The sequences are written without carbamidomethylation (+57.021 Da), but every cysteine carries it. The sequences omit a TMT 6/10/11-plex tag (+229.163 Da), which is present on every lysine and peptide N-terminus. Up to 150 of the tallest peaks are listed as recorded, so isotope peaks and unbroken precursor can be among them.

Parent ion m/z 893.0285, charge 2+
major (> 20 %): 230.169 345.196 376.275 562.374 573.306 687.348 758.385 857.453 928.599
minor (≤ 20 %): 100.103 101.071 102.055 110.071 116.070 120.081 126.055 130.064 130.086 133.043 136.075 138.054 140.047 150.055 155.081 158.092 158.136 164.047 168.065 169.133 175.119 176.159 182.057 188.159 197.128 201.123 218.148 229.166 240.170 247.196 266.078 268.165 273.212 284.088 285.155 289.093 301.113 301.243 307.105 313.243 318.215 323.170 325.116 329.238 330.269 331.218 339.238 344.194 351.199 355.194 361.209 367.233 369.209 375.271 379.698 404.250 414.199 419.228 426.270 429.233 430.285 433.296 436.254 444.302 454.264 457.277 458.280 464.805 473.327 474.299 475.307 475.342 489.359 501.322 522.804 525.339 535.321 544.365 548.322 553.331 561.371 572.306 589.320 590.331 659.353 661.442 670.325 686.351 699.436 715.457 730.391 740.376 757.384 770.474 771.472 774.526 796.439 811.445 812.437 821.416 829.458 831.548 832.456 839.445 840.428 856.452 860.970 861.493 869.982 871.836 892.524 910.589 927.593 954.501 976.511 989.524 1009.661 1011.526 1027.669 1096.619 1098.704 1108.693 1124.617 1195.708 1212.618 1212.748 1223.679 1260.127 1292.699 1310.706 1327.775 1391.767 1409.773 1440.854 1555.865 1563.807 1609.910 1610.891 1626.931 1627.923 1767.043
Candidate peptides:
  DLDNAVPGLVSVK - 99%
Mods: only the fixed ones
Molecular formula: C74[13C]8H139N17[15N]2O24
Calculated monoisotopic mass: 1784.0449 Da
Mass error: -1.4 ppm
Explained intensity: 78%
Source protein: Pre-mRNA-processing factor 39 (NEMVEDRAFT_v1g11203, A7SSQ6)
Residues: 350-362
Species: Nematostella vectensis
Residues whose order the peaks leave open: none
Fragment matches: 155.081 -> internal PG, 169.133 -> internal VP-CO, 197.128 -> internal VP, 230.169 -> whole tag, 268.165 -> internal AVP, 285.155 -> internal NAV, 301.113 -> internal DNA, 345.196 -> b1, 367.233 -> internal VPGL, 376.275 -> y1, 414.199 -> internal LDNA, 430.285 -> a2, 454.264 -> internal PGLVS, 458.280 -> b2, 464.805 -> y7^2, 475.342 -> y2, 544.365 -> y3-H2O, 553.331 -> internal PGLVSV, 562.374 -> y3, 573.306 -> b3, 659.353 -> a4, 661.442 -> y4, 670.325 -> b4-NH3, 687.348 -> b4, 730.391 -> a5, 740.376 -> b5-H2O, 758.385 -> b5, 774.526 -> y5, 829.458 -> a6, 831.548 -> y6, 839.445 -> b6-H2O, 840.428 -> b6-NH3, 857.453 -> b6, 910.589 -> y7-H2O, 928.599 -> y7, 954.501 -> b7, 1009.661 -> y8-H2O, 1011.526 -> b8, 1027.669 -> y8, 1096.619 -> a9, 1098.704 -> y9, 1124.617 -> b9, 1212.748 -> y10, 1223.679 -> b10, 1292.699 -> b11-H2O, 1310.706 -> b11, 1327.775 -> y11, 1391.767 -> b12-H2O, 1409.773 -> b12, 1440.854 -> y12

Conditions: Sample source (organism): Nematostella vectensis. Recorded for this sample: material: decellularized mesoglea (extracellular matrix). Digestion enzyme: trypsin. The instrument was Q Exactive.